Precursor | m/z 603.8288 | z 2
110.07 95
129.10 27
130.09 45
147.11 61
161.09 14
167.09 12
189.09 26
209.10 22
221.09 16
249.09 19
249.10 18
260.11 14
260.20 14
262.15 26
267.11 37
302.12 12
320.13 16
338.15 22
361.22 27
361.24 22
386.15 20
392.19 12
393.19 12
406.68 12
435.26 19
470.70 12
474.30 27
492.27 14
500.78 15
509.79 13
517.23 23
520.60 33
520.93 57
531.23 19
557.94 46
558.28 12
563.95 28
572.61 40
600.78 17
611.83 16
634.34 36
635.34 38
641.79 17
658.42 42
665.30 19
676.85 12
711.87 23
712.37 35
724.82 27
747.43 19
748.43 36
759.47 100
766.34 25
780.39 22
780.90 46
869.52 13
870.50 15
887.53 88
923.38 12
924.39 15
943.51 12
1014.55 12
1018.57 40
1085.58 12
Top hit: TSMQTK(prop)IVSR - 90%
Modified residues: propionylation on K6; Molecular formula: C50H91N15O17S; Monoisotopic mass: 1205.6438 Da; Precursor mass error: -0.6 ppm; Share of listed intensity explained: 29%; Bond coverage: 7 of 9; Measured neutral mass: 1205.643 Da
Fragment matches:
y6+: 759.47
y7+: 887.53
y5+: 658.42
y8+: 1018.57
y4+: 474.30
y3+: 361.22
y2+: 262.15
b2+: 189.09
y7-H2O++: 435.26
b5-H2O+: 531.23
y7-NH3+: 870.50
y8-H2O++: 500.78
a2+: 161.09
y7-H2O+: 869.52
y8++: 509.79
b3-H2O+: 302.12

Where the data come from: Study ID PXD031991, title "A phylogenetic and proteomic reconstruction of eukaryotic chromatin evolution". Sample details: organism: Acanthamoeba castellanii; extract: acid-extracted histones. The enzyme used for digestion was trypsin. Mass spectrometer Orbitrap Fusion Lumos, fragmentation HCD.